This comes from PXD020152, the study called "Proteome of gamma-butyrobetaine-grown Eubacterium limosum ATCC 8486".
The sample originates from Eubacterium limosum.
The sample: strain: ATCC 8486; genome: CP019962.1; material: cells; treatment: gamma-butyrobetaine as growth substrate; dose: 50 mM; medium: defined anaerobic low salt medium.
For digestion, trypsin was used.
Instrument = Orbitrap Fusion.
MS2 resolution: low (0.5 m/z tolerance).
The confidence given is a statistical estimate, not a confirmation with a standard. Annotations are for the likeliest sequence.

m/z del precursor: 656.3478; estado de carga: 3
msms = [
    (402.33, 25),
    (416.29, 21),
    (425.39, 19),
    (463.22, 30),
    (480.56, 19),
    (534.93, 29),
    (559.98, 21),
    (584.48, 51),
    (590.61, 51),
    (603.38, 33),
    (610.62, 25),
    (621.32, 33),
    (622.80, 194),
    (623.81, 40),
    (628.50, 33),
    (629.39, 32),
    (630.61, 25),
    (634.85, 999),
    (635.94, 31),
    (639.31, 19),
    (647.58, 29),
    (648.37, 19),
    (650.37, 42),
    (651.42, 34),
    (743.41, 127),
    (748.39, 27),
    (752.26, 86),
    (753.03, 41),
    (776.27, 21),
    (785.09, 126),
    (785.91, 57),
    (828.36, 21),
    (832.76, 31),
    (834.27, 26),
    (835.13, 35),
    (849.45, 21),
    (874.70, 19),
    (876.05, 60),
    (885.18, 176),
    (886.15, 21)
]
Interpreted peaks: y7 = 748.39, y11++ = 559.98, y12++ +H = 628.50, y15++ +EAI = 785.09, y17++ +TV = 885.18, y18+++ +P = 622.80, b8 = 849.45
Sequences that fit:
#1 TPTVEAIHAGLEC(cam)GLISAK [90%]
PTMs: carbamidomethylation on C13
Elemental formula: C85H143N23O28S
Monoisotopic mass: 1966.0194 Da
Backbone bonds with an ion: 6 of 18
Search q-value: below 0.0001
Precursor neutral mass: 1966.022 Da
Residues whose order the peaks leave open: T3-V4, E5-I7, A9-E12, C13-K19